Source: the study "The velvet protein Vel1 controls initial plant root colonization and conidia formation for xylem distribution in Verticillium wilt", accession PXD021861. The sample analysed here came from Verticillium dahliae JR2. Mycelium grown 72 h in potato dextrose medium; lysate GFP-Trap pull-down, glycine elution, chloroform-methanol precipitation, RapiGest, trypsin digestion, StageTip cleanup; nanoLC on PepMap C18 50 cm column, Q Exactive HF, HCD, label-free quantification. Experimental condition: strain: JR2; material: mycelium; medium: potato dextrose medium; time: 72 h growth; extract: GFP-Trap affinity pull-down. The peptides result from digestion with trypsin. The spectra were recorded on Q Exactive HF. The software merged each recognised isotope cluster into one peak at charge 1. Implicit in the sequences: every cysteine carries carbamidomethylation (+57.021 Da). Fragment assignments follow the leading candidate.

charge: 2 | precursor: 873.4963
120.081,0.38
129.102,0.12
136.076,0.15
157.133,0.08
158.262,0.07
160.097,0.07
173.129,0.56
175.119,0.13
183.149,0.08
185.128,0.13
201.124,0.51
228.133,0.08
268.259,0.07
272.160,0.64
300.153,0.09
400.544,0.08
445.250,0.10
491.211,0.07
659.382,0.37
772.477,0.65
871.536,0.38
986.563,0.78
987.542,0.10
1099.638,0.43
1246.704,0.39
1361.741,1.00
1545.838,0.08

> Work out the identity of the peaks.
120.081  imm F
157.133  int IA-CO
173.129  a2
175.119  y1
185.128  int IA
201.124  b2
272.160  b3
300.153  int AID
445.250  y4
491.211  int DFLD
659.382  y6
871.536  y8
986.563  y9
1099.638  y10
1246.704  y11
1361.741  y12

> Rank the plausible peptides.
* SIAIDFLDVITIAQAR: 99%

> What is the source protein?
protein disulfide-isomerase (BJF96_g9513, A0A2J8DXY0), residues 181 to 196.

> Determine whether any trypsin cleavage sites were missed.
None.

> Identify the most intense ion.
The signal at m/z 1361.741 is annotated y12: the last 12 residues (DFLDVITIAQAR), charge 1+.